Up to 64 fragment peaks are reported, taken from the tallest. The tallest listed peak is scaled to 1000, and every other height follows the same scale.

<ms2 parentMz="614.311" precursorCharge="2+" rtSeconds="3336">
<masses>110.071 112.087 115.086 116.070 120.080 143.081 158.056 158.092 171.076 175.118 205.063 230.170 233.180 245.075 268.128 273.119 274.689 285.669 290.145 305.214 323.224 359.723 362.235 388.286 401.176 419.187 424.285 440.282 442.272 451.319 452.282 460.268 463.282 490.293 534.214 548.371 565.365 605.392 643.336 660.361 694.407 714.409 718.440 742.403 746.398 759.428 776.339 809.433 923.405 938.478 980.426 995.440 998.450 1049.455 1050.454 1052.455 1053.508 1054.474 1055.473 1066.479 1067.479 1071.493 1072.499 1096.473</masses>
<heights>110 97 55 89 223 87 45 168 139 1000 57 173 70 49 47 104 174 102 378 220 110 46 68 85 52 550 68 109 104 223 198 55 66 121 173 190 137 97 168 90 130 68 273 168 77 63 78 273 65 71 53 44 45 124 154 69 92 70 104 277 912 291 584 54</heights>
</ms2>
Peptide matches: {"[TMTpro]-FLEN[Deamidated]EDR": "very strong, 99%"}
Mods: a TMTpro tag on the N-terminus and deamidation on N4
Theoretical neutral mass: 1226.6104 Da
Cleavages seen: 6 of 6
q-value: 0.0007
Species: Homo sapiens
Neutral mass: 1226.607 Da
Fragment annotation:
175.118: y1
290.145: y2
419.187: y3
534.214: y4
776.339: y6
452.282: b1
565.365: b2
694.407: b3
809.433: b4
938.478: b5
1053.508: b6
158.092: y1-NH3
273.119: y2-NH3
401.176: y3-H2O
424.285: a1
112.087: imm(R-NH3)
120.080: imm(F)
305.214: intact tag

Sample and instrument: Derived from Homo sapiens. The protease here was trypsin. MS instrument: Orbitrap Exploris 480 | fragmentation: HCD.